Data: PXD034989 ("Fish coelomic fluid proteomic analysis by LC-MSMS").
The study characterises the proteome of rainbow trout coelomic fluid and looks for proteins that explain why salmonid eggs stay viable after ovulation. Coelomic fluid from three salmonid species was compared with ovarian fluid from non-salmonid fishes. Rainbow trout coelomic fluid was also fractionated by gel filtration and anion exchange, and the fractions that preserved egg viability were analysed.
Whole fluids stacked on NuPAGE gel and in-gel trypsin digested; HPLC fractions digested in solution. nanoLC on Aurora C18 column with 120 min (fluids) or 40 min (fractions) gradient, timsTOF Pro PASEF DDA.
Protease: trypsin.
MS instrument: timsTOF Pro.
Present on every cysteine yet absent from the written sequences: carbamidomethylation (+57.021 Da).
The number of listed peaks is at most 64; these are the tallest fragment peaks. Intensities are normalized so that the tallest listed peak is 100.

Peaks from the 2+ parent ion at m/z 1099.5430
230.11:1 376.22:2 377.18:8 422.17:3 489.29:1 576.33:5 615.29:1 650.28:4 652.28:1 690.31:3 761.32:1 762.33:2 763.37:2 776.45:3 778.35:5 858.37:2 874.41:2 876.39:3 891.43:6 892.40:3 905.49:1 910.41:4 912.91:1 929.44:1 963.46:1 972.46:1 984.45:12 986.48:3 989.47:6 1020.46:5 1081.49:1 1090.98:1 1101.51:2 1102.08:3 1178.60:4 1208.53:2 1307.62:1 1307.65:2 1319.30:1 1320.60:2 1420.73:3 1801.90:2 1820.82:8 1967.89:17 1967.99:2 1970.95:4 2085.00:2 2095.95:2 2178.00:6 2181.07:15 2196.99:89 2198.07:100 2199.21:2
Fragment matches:
y3: 376.22
y4: 489.29
y5: 576.33
y7: 776.45
y8: 905.49
y10: 1178.60
y11: 1307.65
y12: 1420.73
y15^2+: 929.44
y16: 1970.95
y17: 2085.00
b5: 615.29
b6: 778.35
b7: 891.43
b8: 1020.46
b6-17: 761.32
b7-17: 874.41
precursor: 2198.07
Likeliest peptide: INLCNYIESWESLSLTQK, 0.90
PTMs: only the fixed ones | Precursor error: -0.5 ppm | Backbone bonds with an ion: 12 of 17 | Precursor neutral mass: 2197.071 Da | Order not shown by the fragments: C4-N5, S9-W10, S12-L13, T16-K18
Apparently also in the isolation window: TQFPESWLWEEIDLCDK [z=2] - b3 377.18, y3 422.17, y5 650.28, b6 690.31, y6 763.37, b7 876.39, y7 892.40, b8 989.47